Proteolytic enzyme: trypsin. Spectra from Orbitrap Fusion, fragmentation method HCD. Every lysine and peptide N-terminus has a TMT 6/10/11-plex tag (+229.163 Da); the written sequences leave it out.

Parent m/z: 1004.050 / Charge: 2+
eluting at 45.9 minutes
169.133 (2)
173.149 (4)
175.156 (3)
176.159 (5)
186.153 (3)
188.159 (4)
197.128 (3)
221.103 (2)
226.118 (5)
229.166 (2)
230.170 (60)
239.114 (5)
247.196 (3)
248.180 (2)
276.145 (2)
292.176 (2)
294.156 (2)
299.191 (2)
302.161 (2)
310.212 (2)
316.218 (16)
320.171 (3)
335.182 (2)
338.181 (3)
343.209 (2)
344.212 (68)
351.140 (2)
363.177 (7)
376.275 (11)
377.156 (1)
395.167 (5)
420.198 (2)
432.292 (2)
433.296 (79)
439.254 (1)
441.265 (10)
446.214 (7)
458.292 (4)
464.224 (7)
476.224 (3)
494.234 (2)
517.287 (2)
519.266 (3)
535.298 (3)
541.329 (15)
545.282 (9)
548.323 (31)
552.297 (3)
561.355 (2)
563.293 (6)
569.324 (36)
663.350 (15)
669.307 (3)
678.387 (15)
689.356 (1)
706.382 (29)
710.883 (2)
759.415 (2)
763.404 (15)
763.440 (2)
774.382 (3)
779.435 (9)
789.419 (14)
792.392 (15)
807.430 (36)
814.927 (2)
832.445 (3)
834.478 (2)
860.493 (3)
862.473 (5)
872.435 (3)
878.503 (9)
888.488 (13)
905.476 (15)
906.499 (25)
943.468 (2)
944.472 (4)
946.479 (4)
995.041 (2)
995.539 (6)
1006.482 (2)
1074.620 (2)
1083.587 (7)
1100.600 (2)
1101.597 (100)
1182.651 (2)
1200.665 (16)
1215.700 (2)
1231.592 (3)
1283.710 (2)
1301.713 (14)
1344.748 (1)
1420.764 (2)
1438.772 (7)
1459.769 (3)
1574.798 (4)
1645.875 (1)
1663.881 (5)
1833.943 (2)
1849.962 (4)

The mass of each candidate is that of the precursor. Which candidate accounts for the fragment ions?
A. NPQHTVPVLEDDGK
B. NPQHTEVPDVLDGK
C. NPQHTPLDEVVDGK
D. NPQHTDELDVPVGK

A. The number of matched b and y ions is 22 for A, 15 for B, 15 for C and 13 for D.

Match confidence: confident
What each peak is: 1101.597 y8 | 433.296 y2 | 344.212 b1 | 230.170 whole tag | 807.430 b5 | 569.324 b3 | 548.323 y3 | 706.382 b4 | 906.499 b6 | 316.218 a1 | 1200.665 y9 | 905.476 y6 | 678.387 a4 | 663.350 y4 | 541.329 a3 | 792.392 y5 | 1301.713 y10 | 789.419 b5-18 | 888.488 b6-18 | 376.275 y1 | 441.265 b2 | 878.503 a6 | 779.435 a5 | 464.224 internal-PQHT | 1438.772 y11 | 363.177 internal-PQH | 1083.587 y8-18 | 563.293 internal-PQHTV | 995.539 parent-17^2 | 1663.881 y13 | 226.118 internal-PQ | 239.114 internal-HT | 1574.798 b12 | 552.297 b3-17 | 197.128 internal-VP | 669.307 internal-PVLEDD | 1459.769 b11 | 338.181 internal-HTV | 320.171 internal-HTV-18 | 774.382 y5-18 | 832.445 y13^2 | 221.103 internal-HT-18 | 169.133 internal-VP-28 | 1283.710 y10-18 | 995.041 parent-18^2 | 1420.764 y11-18 | 310.212 internal-PVL | 1215.700 b9 | 710.883 y11-18^2 | 1182.651 y9-18 | 439.254 internal-PVLE | 689.356 b4-17 | 1645.875 y13-18 | 1344.748 b10